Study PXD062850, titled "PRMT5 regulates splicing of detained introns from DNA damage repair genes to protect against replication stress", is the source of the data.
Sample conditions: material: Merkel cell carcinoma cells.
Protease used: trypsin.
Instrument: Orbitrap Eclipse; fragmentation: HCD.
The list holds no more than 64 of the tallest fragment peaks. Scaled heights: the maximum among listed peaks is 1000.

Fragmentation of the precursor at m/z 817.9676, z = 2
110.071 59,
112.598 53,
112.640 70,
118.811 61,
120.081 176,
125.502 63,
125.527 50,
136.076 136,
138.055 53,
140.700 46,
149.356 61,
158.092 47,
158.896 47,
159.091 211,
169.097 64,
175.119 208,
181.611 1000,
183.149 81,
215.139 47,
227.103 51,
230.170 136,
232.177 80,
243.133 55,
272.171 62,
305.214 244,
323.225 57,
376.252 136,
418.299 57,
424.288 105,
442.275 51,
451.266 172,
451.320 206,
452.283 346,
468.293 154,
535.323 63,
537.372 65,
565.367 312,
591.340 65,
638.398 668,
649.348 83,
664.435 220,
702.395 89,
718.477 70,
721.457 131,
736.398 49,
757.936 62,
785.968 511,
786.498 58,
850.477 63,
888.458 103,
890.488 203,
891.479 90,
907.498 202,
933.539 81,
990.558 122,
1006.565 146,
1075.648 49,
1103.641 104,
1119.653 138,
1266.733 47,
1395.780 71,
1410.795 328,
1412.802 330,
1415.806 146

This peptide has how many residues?
The peptide has 12 residues.

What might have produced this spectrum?
* [TMTpro]-FLVGPDGIPIM[Oxidation]R, confident, 99%

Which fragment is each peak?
{"imm. F": 120.081, "y1-NH3": 158.092, "y1": 175.119, "cleaved tag": 305.214, "a1": 424.288, "b1": 452.283, "y4-CH4SO": 468.293, "a2": 537.372, "b2": 565.367, "y6-CH4SO": 638.398, "b3": 664.435, "y6": 702.395, "b4": 721.457, "parent-CH4SO^2": 785.968, "y8-CH4SO": 850.477, "y9-CH4SO": 907.498, "b6": 933.539, "b7": 990.558, "y10-CH4SO": 1006.565, "a8": 1075.648, "b8": 1103.641, "y11-CH4SO": 1119.653}

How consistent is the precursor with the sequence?
Error +1.2 ppm vs. calculated m/z 817.9666.

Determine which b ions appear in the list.
b1, b2, b3, b4, b6, b7 and b8.

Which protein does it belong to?
Glutathione peroxidase 3 (GPX3, P22352), residues 186 to 197.

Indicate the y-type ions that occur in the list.
y1 and y6.